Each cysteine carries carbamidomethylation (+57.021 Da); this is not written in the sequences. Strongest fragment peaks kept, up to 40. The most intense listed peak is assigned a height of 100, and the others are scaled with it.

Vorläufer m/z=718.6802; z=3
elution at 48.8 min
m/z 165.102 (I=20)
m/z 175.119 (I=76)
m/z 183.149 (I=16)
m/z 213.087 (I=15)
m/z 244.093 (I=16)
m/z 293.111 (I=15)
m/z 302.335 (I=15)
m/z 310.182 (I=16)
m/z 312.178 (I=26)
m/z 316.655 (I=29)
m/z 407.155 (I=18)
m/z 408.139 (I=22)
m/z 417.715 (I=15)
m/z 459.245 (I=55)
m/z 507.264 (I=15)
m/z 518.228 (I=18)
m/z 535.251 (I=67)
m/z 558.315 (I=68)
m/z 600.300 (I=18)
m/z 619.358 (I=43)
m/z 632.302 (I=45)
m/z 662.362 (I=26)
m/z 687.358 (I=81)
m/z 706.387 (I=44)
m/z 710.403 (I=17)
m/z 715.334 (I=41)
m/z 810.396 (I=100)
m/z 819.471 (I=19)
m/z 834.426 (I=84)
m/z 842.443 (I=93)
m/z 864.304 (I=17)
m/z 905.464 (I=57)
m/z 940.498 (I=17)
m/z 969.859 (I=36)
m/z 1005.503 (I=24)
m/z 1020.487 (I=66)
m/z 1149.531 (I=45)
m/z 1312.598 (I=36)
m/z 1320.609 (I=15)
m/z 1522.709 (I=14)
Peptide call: KNEYPPLYEDAFEVFHR
Reliability: 0.99
Modifications: none
Calculated monoisotopic mass: 2153.0218 Da
Precursor error: -1.4 ppm
Bonds covered: 12 of 16
Protein: Clathrin heavy chain (QR46_0544, A0A132NZG0)
Residues: 1221-1237
Species: Giardia duodenalis
Measured neutral mass: 2153.019 Da
Assignments:
mz,ion
810.396,y13²⁺
842.443,b7
834.426,y6
687.358,y5
175.119,y1
558.315,y4
535.251,b4
1020.487,y8
905.464,y7
459.245,y3
1149.531,y9
632.302,b5
715.334,int(PPLYED)
1312.598,y10
316.655,b5²⁺
312.178,y2
1005.503,b8
408.139,int(YED)
518.228,b4-NH3
407.155,int(NEY)
600.300,int(PPLYE)
244.093,int(NE)
417.715,y6²⁺
293.111,int(EY)
1320.609,b11

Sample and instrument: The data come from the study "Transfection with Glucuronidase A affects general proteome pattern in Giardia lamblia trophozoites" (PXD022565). Source species: Giardia duodenalis assemblage B. Recorded for this sample: strain: WBC6; material: trophozoites; genotype: wild type (untransfected); medium: modified TYI-S-33. Enzyme: trypsin. How were the spectra acquired? On Q Exactive HF, using HCD.